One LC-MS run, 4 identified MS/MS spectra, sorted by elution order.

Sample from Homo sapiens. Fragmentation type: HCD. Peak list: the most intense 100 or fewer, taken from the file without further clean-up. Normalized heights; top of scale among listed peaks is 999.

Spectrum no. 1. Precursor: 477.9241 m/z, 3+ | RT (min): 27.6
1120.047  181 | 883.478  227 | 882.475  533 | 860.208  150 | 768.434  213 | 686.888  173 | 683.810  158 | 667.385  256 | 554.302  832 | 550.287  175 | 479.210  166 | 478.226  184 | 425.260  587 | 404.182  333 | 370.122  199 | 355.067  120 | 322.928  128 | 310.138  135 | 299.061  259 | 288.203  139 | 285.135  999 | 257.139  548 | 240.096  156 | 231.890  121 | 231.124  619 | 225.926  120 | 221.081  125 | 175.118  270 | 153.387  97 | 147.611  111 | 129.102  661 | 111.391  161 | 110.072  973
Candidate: KHFHNTLEHLR (secure, 99%)
Protein's organism: Homo sapiens
Observed mass: 1430.750 Da
Fragment annotation:
175.118  y1
288.203  y2
425.260  y3
554.302  y4
667.385  y5
768.434  y6
882.475  y7
550.287  b4
257.139  int(HF-CO)
285.135  int(HF)
110.072  H immonium
883.478  y7 isotope

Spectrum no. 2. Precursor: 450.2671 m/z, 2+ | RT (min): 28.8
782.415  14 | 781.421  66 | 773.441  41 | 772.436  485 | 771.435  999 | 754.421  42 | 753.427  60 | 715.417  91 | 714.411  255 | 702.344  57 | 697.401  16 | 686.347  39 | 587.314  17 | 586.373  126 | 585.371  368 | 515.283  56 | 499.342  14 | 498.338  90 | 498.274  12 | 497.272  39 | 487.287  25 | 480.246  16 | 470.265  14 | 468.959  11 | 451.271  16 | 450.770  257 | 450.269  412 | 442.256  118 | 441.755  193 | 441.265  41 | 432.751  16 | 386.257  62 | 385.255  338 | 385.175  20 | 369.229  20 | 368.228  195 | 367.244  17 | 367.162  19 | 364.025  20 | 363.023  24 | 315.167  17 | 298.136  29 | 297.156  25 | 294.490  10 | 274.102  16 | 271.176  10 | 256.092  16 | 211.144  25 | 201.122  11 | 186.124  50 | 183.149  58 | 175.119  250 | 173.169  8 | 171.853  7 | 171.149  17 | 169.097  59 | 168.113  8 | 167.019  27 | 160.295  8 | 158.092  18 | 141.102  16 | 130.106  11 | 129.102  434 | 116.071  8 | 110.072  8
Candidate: KGESIPIR (secure, 99%)
Protein's organism: Homo sapiens
Observed mass: 898.520 Da
Fragment annotation:
175.119  y1
385.255  y3
498.338  y4
585.371  y5
714.411  y6
771.435  y7
186.124  b2
315.167  b3
515.283  b5
158.092  y1-NH3
271.176  y2-NH3
367.244  y3-H2O
368.228  y3-NH3
753.427  y7-H2O
168.113  b2-H2O
169.097  b2-NH3
297.156  b3-H2O
298.136  b3-NH3
385.175  b4-NH3
497.272  b5-H2O
487.287  a5
441.265  p-H2O 2+
441.755  p-NH3 2+
450.269  p 2+
183.149  int(IP-CO)
201.122  int(SI)
211.144  int(IP)
256.092  int(GES-H2O)
274.102  int(GES)
369.229  y3-NH3 isotope
386.257  y3 isotope
442.256  p-NH3 2+ isotope
450.770  p 2+ isotope
451.271  p 2+ 2nd isotope
498.274  b5-H2O isotope
499.342  y4 isotope
586.373  y5 isotope
715.417  y6 isotope
772.436  y7 isotope
773.441  y7 2nd isotope

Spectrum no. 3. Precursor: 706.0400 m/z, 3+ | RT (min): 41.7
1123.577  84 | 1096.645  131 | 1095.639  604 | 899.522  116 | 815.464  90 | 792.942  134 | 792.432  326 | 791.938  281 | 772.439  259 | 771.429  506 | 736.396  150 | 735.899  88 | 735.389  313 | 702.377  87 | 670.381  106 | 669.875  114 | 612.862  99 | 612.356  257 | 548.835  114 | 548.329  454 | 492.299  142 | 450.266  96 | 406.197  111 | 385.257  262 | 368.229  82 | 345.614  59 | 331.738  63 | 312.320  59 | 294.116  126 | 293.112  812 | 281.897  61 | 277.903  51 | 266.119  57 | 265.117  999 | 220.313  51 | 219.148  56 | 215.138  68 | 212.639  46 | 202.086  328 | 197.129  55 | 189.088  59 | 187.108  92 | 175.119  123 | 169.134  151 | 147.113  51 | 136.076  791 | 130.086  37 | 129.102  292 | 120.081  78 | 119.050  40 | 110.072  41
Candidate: [Acetyl]-AKYEIMDGAPVKGESIPIR (secure, 98%)
Protein's organism: Homo sapiens
Observed mass: 2115.098 Da
Fragment annotation:
175.119  y1
385.257  y3
771.429  y7
899.522  y8
450.266  y8 2+
1095.639  y10
548.329  y10 2+
612.356  y12 2+
669.875  y13 2+
735.389  y14 2+
791.938  y15 2+
368.229  y3-NH3
169.134  int(PV-CO)
197.129  int(PV)
265.117  int(YE-CO)
293.112  int(YE)
406.197  int(YEI)
136.076  Y immonium
266.119  int(YE-CO) isotope
294.116  int(YE) isotope
548.835  y10 2+ isotope
612.862  y12 2+ isotope
670.381  y13 2+ isotope
792.432  y15 2+ isotope
1096.645  y10 isotope

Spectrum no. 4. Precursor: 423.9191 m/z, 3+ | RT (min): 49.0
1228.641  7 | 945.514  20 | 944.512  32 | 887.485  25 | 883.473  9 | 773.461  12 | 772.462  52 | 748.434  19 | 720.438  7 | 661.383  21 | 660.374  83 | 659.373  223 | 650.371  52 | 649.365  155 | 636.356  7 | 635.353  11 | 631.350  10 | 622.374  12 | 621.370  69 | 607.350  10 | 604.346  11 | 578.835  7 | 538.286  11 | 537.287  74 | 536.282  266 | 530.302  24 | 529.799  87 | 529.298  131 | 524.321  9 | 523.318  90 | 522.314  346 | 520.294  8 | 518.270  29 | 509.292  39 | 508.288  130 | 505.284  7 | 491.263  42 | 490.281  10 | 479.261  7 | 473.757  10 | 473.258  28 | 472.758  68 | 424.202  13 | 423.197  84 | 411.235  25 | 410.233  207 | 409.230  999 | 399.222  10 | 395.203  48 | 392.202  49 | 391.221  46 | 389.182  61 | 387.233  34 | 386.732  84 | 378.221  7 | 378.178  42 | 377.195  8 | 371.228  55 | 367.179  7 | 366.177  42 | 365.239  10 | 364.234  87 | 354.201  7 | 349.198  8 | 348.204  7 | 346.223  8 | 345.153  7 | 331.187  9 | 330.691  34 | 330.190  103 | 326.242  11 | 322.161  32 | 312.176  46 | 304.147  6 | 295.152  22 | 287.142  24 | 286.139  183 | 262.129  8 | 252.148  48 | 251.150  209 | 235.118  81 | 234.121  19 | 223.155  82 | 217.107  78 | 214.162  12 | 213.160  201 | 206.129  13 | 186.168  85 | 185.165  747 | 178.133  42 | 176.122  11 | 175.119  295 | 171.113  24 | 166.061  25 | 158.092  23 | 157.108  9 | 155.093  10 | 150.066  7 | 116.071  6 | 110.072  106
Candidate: LVLGDLHIPHR (secure, 99%)
Protein's organism: Homo sapiens
Observed mass: 1268.735 Da
Fragment annotation:
175.119  y1
312.176  y2
409.230  y3
522.314  y4
659.373  y5
330.190  y5 2+
772.462  y6
386.732  y6 2+
887.485  y7
944.512  y8
472.758  y8 2+
529.298  y9 2+
578.835  y10 2+
213.160  b2
326.242  b3
748.434  b7
157.108  y1-H2O
158.092  y1-NH3
295.152  y2-NH3
391.221  y3-H2O
392.202  y3-NH3
505.284  y4-NH3
378.221  y6-NH3 2+
520.294  y9-H2O 2+
185.165  a2
720.438  a7
171.113  int(LG)
223.155  int(LH-CO)
235.118  int(PH)
251.150  int(LH)
286.139  int(LGD)
348.204  int(HIP)
364.234  int(LHI)
366.177  int(DLH)
399.222  int(LGDL)
423.197  int(GDLH)
479.261  int(DLHI)
110.072  H immonium
176.122  y1 isotope
186.168  a2 isotope
214.162  b2 isotope
287.142  int(LGD) isotope
330.691  y5 2+ isotope
365.239  int(LHI) isotope
367.179  int(DLH) isotope
387.233  y6 2+ isotope
410.233  y3 isotope
411.235  y3 2nd isotope
424.202  int(GDLH) isotope
473.258  y8 2+ isotope
473.757  y8 2+ 2nd isotope
523.318  y4 isotope
524.321  y4 2nd isotope
529.799  y9 2+ isotope
530.302  y9 2+ 2nd isotope
660.374  y5 isotope
661.383  y5 2nd isotope
773.461  y6 isotope
945.514  y8 isotope